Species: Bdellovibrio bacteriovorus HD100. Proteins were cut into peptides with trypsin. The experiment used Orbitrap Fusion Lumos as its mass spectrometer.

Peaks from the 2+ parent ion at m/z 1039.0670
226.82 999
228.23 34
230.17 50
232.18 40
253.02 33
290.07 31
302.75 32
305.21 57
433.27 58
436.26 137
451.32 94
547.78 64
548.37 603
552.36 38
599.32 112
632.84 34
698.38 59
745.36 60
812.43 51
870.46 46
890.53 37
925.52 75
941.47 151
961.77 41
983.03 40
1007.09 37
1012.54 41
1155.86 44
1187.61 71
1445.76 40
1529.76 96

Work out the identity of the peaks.
451.32: y1; 548.37: y2; 890.53: y6; 436.26: b1; 599.32: b2; 698.38: b3; 812.43: b4; 941.47: b5; 1187.61: b7; 1529.76: b11; 305.21: tag ion

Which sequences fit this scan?
(tmtpro)-MYVNEVFGGLDPK(tmtpro)
Reliability: secure, 99%
Not ruled out: none close

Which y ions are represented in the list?
y1, y2 and y6.

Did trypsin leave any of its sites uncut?
None were missed.

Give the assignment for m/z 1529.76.
m/z 1529.76 is b11: the first 11 residues (MYVNEVFGGLD), charge 1+.